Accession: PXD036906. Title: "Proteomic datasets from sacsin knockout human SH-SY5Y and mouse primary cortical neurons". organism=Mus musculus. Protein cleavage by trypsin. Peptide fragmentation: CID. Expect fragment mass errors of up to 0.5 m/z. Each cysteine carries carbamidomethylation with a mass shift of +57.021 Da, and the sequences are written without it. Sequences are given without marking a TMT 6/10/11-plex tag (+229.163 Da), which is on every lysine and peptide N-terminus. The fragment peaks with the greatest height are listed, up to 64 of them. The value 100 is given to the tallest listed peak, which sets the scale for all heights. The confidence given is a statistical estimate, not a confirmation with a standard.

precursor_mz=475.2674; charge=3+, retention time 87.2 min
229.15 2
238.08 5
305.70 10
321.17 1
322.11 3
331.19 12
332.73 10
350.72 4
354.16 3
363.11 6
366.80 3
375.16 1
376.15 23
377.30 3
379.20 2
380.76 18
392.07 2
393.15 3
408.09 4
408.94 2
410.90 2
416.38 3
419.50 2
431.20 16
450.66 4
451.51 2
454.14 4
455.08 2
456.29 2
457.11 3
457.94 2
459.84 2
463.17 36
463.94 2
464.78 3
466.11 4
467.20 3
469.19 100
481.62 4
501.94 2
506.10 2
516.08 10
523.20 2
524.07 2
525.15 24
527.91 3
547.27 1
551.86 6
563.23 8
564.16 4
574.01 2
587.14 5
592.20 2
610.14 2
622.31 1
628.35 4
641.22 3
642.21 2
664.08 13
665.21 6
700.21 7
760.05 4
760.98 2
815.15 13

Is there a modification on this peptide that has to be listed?
No, none to report.

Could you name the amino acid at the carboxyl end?
Arginine [R].

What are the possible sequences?
GNYPVTGLAFR, 99%

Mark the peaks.
322.11: y2+, 393.15: y3+, 563.23: y5+, 664.08: y6+, 332.73: y6++, 331.19: b4++, 760.05: b5+, 380.76: b5++, 431.20: b6++, 516.08: b8++, 469.19: prec-H2O+++, 665.21: y6+ 13C, 760.98: b5+ 13C